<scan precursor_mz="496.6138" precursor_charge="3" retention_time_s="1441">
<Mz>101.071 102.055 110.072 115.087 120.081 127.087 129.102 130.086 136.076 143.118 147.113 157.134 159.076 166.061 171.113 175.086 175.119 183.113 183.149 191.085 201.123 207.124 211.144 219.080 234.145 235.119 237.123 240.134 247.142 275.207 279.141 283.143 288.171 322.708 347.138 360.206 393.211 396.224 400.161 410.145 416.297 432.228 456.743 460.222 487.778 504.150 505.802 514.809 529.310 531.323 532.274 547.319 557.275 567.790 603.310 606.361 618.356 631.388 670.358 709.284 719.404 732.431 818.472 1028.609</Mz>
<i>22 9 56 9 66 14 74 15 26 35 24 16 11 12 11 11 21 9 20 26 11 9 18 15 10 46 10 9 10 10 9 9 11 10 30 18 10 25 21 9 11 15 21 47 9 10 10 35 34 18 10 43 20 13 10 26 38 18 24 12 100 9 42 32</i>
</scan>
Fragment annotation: 147.113 = y1+ +K; 275.207 = y2+ +K; 547.319 = y5+ +GSQ; 618.356 = y6+ +A; 719.404 = y7+ +T; 360.206 = y7++; 818.472 = y8+ +V; 1028.609 = y10+ +PL; 514.809 = y10++; 219.080 = b2+ +M(+15.99)A; 347.138 = b4+ +GA; 460.222 = b5+ +I; 557.275 = b6+ +P; 670.358 = b7+ +L; 129.102 = y1-H2O+; 130.086 = y1-NH3+; 529.310 = y5-H2O+; 505.802 = y10-H2O++; 396.224 = b5-CH4SO+; 606.361 = b7-CH4SO+; 191.085 = a2+; 432.228 = a5+; 183.113 = internal-VT-H2O; 183.149 = internal-IP-CO; 201.123 = internal-VT; 211.144 = internal-IP; 101.071 = imm Q
Assignment: M(+15.99)AGAIPLVTAGSQKK
Match probability: 0.99
Mods: oxidation on M1
Formula: C64H114N18O20S
Error: +1.2 ppm
Matched intensity: 56%
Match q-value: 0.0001
Protein match: Quinone oxidoreductase PIG3 (TP53I3, Q53FA7)
Residues: 163-177
Precursor neutral mass: 1486.820 Da
Order taken from the database: M1-A2, G3-A4, G11-Q13

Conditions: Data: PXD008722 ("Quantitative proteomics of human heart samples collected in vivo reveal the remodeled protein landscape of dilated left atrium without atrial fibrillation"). The material is from Homo sapiens. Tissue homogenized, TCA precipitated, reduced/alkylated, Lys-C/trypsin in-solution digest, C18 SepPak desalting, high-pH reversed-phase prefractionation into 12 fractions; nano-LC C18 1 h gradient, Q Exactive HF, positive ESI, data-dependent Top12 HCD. Sample conditions: material: right atrium biopsy; clinical group: mitral valve regurgitation; fraction: 6. Digestion protease: trypsin. The fragments were produced by HCD.